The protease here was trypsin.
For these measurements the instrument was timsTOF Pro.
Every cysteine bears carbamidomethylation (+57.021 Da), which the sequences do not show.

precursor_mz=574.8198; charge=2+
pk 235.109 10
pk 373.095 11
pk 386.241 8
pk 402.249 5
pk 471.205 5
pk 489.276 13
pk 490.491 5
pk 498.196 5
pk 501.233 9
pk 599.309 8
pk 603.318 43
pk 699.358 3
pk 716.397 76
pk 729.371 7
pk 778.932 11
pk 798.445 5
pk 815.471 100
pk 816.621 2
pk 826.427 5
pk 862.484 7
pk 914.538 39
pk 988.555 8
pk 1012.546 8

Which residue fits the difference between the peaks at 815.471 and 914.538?
Gap of 99.067 observed, consistent with residue mass 99.068 for valine (V).

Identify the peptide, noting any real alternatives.
FSVVLNSLNR, probability 0.99

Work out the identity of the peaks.
ion	m/z
y7+	815.47
y6+	716.40
y5+	603.32
y8+	914.54
y4+	489.28
b2+	235.11
y3+	402.25
y7-NH3+	798.45

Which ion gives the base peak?
m/z 815.471: y7+, the last 7 residues (VLNSLNR), charge 1+.

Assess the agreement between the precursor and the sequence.
Error -8.6 ppm vs. calculated m/z 574.8248.

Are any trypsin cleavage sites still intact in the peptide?
None were missed.